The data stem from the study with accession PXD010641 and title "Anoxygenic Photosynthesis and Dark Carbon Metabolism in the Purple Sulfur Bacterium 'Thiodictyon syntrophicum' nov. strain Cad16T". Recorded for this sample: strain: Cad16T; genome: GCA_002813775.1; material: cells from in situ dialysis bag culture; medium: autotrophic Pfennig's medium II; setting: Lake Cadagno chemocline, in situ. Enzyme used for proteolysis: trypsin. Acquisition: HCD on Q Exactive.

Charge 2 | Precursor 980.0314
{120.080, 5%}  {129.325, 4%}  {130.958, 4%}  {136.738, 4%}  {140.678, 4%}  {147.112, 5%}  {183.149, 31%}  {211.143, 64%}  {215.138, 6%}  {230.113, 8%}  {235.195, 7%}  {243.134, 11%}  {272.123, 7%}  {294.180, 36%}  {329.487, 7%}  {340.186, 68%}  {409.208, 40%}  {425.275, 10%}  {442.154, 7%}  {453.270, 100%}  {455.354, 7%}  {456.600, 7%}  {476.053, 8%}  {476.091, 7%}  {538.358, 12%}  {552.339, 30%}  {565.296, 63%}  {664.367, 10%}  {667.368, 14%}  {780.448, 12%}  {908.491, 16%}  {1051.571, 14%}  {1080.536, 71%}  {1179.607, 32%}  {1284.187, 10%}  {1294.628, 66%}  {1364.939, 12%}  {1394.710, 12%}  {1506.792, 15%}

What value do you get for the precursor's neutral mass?
Result 1958.048 Da; calc: (m/z − 1.00728) × 2.

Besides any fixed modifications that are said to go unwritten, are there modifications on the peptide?
No modification to report.

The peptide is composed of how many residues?
The peptide has 18 residues.

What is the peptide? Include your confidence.
IPLELVDVGDLMVGVDFK
Certainty: 0.95

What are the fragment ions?
453.270 (b4), 1080.536 (y10), 340.186 (internal-PLE), 1294.628 (y12), 211.143 (b2), 565.296 (y5), 409.208 (y3), 294.180 (y2), 1179.607 (y11), 183.149 (a2), 552.339 (internal-PLELV), 908.491 (y8), 1506.792 (y14), 667.368 (internal-PLELVD), 1051.571 (b10), 780.448 (b7), 243.134 (internal-LE), 425.275 (a4), 664.367 (y6), 272.123 (internal-DVG), 215.138 (internal-LE-28), 120.080 (imm(F)), 147.112 (y1)

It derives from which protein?
Aspartate--tRNA(Asp/Asn) ligase (aspS, A0A2K8U4A5), residues 292 to 309.